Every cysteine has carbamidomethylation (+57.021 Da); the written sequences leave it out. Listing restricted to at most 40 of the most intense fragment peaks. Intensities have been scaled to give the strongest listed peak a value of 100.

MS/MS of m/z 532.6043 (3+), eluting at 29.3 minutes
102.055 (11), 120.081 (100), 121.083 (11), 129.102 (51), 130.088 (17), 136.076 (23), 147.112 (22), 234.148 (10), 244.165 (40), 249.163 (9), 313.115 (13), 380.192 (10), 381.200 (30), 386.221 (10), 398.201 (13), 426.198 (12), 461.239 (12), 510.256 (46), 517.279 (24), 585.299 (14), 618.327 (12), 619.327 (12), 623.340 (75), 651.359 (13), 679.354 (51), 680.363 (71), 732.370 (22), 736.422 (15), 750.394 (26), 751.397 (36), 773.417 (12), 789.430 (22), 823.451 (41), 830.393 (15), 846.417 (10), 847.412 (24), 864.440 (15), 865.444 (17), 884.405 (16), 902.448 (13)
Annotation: 120.081 [Imm-F] | 679.354 [b5] | 129.102 [y1-H2O] | 244.165 [y2] | 750.394 [b6] | 847.412 [b7-NH3] | 517.279 [y4] | 147.112 [y1] | 732.370 [y6] | 130.088 [y1-NH3] | 864.440 [b7] | 651.359 [a5] | 618.327 [y5] | 121.083 [Imm-F isotope] | 846.417 [y7]
Shortlist:
1) DRIFFANNTCLPK [99%]
Modified residues: only the fixed ones; Molecular formula: C71H110N20O20S; Bonds covered: 7 of 12; Observed mass: 1594.791 Da; Residues whose order the peaks leave open: D1-F5, C10-L11

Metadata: In terms of species, the sample is from Cucumis melo var. momordica. The sample: material: phloem sap extracellular vesicles. Peptides were produced with trypsin as the protease. Mass spectrometer used: TripleTOF 5600.